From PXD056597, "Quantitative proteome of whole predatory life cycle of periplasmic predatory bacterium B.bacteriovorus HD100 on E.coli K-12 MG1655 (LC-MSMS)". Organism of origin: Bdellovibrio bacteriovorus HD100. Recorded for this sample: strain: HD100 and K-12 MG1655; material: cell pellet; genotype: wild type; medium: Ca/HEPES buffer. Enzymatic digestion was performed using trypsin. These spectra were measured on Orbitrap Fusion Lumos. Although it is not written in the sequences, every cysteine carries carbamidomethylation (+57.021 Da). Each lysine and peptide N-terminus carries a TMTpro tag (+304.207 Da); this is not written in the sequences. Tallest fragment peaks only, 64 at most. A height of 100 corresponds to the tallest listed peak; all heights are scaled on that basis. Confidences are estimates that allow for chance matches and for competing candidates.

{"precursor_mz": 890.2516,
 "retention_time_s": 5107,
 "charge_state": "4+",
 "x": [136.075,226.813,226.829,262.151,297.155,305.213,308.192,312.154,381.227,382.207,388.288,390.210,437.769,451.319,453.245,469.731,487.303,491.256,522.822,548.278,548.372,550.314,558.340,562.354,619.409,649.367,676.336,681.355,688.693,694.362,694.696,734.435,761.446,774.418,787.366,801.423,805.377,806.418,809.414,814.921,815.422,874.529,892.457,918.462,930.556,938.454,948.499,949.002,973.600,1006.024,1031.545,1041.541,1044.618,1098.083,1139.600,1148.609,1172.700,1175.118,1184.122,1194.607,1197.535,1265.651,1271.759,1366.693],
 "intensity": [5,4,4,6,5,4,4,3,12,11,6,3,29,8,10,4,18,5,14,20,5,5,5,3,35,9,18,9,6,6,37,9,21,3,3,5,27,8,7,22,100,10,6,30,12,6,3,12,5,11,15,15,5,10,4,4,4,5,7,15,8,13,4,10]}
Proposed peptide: AVSAQLVAAGVPAQTVTSIGM(ox)GALNPVDPAK [probable]
Mods: oxidation on M21
Molecular formula: C144[13C]14H267N37[15N]4O48S
Monoisotopic mass: 3556.9784 Da
Error: -0.3 ppm
Intensity explained: 16%
Bond coverage: 10 of 30
Protein match: Putative outer membrane protein (yiaD, Q6MJK7)
What each peak is: tag ion at 305.213; y1 at 451.319; b3 at 562.354; y3 at 619.409; y4 at 734.435; b5 at 761.446; b6 at 874.529; y6 at 930.556; b7 at 973.600; b10 at 1172.700; b11 at 1271.759
Another precursor seems to contribute: TGSMQEGSDKPGLNALTAYLLEQGTQSR, charge 4, m/z 890.97; its peaks: y2 at 262.151; y3 at 390.210; y4 at 491.256; y5 at 548.278; b3 at 550.314; y6 at 676.336; b4 at 681.355; y7 at 805.377; b5 at 809.414; y8 at 918.462; b6 at 938.454; y9 at 1031.545; y10 at 1194.607; b9 at 1197.535; y11 at 1265.651; y12 at 1366.693